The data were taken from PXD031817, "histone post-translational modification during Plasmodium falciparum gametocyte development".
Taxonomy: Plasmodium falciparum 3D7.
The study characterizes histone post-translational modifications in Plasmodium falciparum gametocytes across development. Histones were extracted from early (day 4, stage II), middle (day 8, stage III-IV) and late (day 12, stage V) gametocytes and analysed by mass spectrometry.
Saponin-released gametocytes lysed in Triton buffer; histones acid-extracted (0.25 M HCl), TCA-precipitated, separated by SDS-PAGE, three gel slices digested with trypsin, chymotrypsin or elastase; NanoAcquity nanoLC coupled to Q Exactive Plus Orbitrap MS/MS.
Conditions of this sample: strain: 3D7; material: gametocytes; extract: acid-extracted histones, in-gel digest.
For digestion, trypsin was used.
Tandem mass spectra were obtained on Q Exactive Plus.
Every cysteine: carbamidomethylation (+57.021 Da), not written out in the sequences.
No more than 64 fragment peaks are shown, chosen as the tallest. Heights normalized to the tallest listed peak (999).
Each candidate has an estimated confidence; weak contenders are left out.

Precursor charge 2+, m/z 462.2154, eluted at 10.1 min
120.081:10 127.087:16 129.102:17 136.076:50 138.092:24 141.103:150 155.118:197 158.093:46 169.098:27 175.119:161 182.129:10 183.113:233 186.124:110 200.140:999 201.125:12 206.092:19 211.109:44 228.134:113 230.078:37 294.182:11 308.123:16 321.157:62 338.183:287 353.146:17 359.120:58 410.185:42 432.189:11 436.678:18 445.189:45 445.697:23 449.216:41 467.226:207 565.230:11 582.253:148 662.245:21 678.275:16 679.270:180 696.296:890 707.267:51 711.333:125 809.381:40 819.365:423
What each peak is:
y(1) +R: 175.119
y(2) +Y: 338.183
y(3) +E: 467.226
y(4) +D: 582.253
y(5) +N: 696.296
y(6) +I: 809.381
b(2) +NI: 228.134
y(1)-NH3: 158.093
y(2)-NH3: 321.157
y(3)-H2O: 449.216
y(4)-NH3: 565.230
y(5)-NH3: 679.270
b(2)-NH3: 211.109
a(2): 200.140
int(ND): 230.078
int(NDE): 359.120
immonium Y: 136.076
Leading candidate: NINDEYR
Estimated probability: 0.99
PTMs: none | Chemical formula: C38H58N12O15 | Mass error: +1.9 ppm | Explained intensity: 67% | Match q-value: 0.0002 | From protein: Glideosome associated protein with multiple membrane spans 3 (PF3D7_1406800, Q8IM26) | Location: 65-71 | Taxon: Plasmodium falciparum | Precursor neutral mass: 922.416 Da | Residues the ladder does not order: none